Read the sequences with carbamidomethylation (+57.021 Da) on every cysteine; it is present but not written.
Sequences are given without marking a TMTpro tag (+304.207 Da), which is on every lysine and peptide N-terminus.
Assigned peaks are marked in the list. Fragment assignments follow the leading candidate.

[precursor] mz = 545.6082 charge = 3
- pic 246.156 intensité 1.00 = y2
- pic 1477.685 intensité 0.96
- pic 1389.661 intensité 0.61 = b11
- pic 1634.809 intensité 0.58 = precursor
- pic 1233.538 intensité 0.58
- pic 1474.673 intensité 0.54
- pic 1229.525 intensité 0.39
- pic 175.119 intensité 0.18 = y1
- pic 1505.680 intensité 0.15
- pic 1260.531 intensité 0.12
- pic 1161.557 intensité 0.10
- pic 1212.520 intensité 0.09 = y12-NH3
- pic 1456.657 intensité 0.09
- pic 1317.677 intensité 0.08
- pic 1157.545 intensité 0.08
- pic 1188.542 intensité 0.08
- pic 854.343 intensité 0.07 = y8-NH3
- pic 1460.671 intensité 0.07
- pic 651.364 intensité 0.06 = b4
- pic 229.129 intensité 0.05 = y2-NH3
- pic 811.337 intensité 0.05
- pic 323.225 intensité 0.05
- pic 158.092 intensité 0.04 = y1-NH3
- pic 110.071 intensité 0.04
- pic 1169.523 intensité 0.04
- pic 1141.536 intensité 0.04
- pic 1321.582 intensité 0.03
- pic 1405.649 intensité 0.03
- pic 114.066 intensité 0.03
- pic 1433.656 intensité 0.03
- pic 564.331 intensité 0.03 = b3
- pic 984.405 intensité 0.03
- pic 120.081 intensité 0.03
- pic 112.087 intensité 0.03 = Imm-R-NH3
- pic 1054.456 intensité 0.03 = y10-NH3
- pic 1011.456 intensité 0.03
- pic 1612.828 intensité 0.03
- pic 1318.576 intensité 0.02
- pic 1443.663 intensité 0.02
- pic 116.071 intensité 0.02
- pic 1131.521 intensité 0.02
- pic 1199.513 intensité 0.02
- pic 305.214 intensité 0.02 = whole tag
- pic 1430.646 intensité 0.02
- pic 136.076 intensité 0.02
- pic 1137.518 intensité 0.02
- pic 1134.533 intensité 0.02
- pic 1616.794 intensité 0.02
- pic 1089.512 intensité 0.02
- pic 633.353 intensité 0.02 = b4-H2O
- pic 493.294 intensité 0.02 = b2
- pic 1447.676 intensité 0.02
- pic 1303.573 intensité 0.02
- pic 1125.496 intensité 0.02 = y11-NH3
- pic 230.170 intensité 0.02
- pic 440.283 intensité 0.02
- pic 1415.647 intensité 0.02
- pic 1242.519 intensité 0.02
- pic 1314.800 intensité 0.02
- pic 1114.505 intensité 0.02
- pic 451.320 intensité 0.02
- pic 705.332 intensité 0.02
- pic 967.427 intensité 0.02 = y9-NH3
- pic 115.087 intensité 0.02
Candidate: TSASIGSLCADAR plus a sodium ion in place of a proton (+21.982 Da), site not determined
Reliability: about even

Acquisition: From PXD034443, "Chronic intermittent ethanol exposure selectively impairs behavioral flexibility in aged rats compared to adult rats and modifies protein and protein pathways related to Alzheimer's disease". Species of origin: Rattus norvegicus. Sample details: material: hippocampus; time: aged (70 weeks old at start); tmt mix: ethanol gavage and water gavage rats; fraction: 1. The protein sample was treated with trypsin for digestion. The instrument was Q Exactive HF.